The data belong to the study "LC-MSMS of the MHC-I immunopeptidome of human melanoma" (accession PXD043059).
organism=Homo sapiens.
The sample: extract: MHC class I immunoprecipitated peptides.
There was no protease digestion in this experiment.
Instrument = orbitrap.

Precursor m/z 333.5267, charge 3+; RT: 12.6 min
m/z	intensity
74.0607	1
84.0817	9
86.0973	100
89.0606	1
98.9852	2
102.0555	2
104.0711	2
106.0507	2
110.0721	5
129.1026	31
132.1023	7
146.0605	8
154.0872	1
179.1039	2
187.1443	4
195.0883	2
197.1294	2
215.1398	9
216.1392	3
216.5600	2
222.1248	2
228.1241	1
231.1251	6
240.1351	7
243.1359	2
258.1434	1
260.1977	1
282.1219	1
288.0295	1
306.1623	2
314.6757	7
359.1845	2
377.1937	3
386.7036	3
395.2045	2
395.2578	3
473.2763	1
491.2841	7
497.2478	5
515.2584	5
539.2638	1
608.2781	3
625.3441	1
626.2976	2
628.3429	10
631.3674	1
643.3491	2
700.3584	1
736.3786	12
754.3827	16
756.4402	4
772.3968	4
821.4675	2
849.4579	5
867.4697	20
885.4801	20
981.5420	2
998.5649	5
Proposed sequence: IEKHGSSKI (0.99)
Mods: none
Formula: C43H75N13O14
Matched intensity: 63%
Bonds covered: 6 of 8
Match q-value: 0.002
Taxon: Homo sapiens
Order not fixed by the main ion series: G5-S7
Assignments: y1 at 132.1023, y2 at 260.1977, y5 at 491.2841, y6 at 628.3429, y6²⁺ at 314.6757, y7 at 756.4402, y8 at 885.4801, b2 at 243.1359, b8 at 867.4697, y5-H2O at 473.2763, y6-NH3²⁺ at 306.1623, b8-H2O at 849.4579, a2 at 215.1398, p at 998.5649, int(HG) at 195.0883, int(EK-H2O) at 240.1351, int(EK) at 258.1434, int(HGS) at 282.1219, int(EKH-H2O) at 377.1937, int(EKH) at 395.2045, immonium K-NH3 at 84.0817, immonium L/I at 86.0973, immonium E at 102.0555, immonium H at 110.0721